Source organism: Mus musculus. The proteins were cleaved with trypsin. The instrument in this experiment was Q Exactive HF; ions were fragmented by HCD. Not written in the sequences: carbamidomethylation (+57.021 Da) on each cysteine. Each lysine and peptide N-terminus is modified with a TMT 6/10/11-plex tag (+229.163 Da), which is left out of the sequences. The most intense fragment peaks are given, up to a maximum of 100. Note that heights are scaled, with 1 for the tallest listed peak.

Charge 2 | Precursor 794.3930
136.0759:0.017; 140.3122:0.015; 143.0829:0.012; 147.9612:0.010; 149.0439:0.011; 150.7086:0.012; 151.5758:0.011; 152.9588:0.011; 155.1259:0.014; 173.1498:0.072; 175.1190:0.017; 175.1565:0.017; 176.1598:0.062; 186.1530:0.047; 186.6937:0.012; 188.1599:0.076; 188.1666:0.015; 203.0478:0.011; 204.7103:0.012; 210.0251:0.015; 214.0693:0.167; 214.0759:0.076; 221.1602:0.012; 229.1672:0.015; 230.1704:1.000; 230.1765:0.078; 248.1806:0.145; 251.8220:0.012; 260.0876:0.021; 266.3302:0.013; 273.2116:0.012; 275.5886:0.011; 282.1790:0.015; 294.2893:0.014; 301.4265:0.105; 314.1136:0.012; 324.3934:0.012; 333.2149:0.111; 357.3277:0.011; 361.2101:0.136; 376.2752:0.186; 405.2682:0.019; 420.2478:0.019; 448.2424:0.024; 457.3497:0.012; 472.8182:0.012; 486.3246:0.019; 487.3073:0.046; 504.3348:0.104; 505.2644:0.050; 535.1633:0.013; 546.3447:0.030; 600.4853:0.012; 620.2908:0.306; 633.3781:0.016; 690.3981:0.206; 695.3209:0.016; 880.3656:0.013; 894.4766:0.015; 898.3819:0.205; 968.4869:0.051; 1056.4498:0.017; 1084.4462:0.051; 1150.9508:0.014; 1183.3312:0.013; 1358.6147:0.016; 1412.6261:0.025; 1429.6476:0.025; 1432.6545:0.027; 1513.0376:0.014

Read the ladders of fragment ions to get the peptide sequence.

For the precursor at m/z 794.3930 in charge state 2+, the neutral mass is 1586.771 Da.

The y-ion series, read from the C-terminus, with a start of 19.018 (water plus a proton):
y1 376.2752: +357.2574 = K(+229.16)
y2 504.3348: +128.0596 = Q
y3 633.3781: +129.0433 = E
y4 690.3981: +57.0200 = G
y6 968.4869: +278.0888 = a gap consistent with D + Y, or M + M(+15.99)
Delta (MH+ - last y): 619.29 = a gap (residues unknown)

b ladder as read from the N-terminus, with a proton (1.007) as the base:
b1 361.2101: +360.2028 = M with the terminal +229.16
b2 448.2424: +87.0323 = S
b3 505.2644: +57.0220 = G
b4 620.2908: +115.0264 = D
b6 898.3819: +278.0911 = a gap consistent with D + Y, or F + M, or M + M(+15.99)
b 1084.4462: +186.0643 = a gap consistent with W, or A + D, or E + G
Remainder from the last b ion to MH+ minus water: 485.32 = a gap consistent with K(+229.16) + Q

The steps fix MSGD[278.0911]GEQK, where a mass stands for residues that they leave open.

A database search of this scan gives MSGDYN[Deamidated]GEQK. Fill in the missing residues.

YN[Deamidated] weighs 278.090, for the gap of 278.0911.
The whole peptide comes to 1586.765 Da, against 1586.771 measured.

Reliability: high
Ions assigned: y(1) (376.2752), y(2) (504.3348), y(3) (633.3781), y(4) (690.3981), y(6) (968.4869), b(1) (361.2101), b(2) (448.2424), b(3) (505.2644), b(4) (620.2908), b(6) (898.3819), b(8) (1084.4462), y(2)-H2O (486.3246), y(2)-NH3 (487.3073), b(6)-H2O (880.3656), a(1) (333.2149), a(2) (420.2478), a(8) (1056.4498), internal SGD (260.0876), imm(Y) (136.0759), tag ion (230.1704)